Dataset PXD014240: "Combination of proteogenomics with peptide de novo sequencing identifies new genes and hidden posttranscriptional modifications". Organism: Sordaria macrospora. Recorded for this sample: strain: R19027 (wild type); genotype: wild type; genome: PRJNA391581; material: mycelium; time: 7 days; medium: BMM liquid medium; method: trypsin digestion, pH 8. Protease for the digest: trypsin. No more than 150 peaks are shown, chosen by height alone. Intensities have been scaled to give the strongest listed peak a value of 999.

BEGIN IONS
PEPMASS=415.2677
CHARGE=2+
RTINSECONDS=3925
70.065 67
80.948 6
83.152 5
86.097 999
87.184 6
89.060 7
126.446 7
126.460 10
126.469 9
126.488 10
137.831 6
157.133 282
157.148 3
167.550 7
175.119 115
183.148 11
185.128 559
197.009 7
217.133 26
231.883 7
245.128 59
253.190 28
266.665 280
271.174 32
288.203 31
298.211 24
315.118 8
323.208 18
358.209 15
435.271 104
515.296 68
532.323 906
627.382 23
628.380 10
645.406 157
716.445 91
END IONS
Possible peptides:
  LALPFIR (confidence 99%)
Molecular formula: C41H68N10O8; Explained intensity: 96%; Backbone bonds with an ion: 6 of 6; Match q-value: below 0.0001; From protein: cysteine--tRNA ligase (SMACR_03362, A0A8S8ZV43); Protein positions: 687-693; Protein's organism: Sordaria macrospora; Observed mass: 828.521 Da
Ion assignments:
- immonium P, 70.065
- immonium L/I, 86.097
- a2, 157.133
- y1, 175.119
- b2, 185.128
- internal PF-CO, 217.133
- internal PF, 245.128
- y4++, 266.665
- y2-NH3, 271.174
- y2, 288.203
- b3, 298.211
- y5++, 323.208
- internal LPF, 358.209
- y3, 435.271
- y4-NH3, 515.296
- y4, 532.323
- y5, 645.406
- y6, 716.445